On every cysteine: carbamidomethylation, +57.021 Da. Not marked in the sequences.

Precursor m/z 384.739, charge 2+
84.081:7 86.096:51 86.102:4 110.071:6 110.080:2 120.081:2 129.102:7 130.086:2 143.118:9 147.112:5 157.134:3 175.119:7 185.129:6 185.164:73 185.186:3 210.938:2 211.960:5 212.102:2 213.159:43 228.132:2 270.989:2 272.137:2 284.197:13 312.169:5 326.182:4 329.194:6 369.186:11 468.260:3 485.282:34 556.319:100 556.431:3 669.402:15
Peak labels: 86.096 is immonium L/I, 157.134 is int. LA-CO, 175.119 is y1, 185.129 is int. LA, 185.164 is a2, 212.102 is int. GPG, 213.159 is b2, 228.132 is int. AVG, 284.197 is b3, 312.169 is y3-NH3, 329.194 is y3, 369.186 is y4-NH3, 468.260 is y5-NH3, 485.282 is y5, 556.319 is y6, 669.402 is y7
First choice: VLAVGPGR
Match confidence: 99%
Formula: C34H61N11O9
Monoisotopic mass: 767.4654 Da
Intensity explained: 85%
Backbone bonds with an ion: 5 of 7
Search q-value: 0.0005
Measured neutral mass: 767.463 Da
Stretches of unproven order: V4-G5, P6-G7

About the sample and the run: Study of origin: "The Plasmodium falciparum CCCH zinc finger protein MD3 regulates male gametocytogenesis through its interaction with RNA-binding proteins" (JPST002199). The sample: organism: Plasmodium falciparum. Enzyme: trypsin. Ion dissociation was performed by HCD.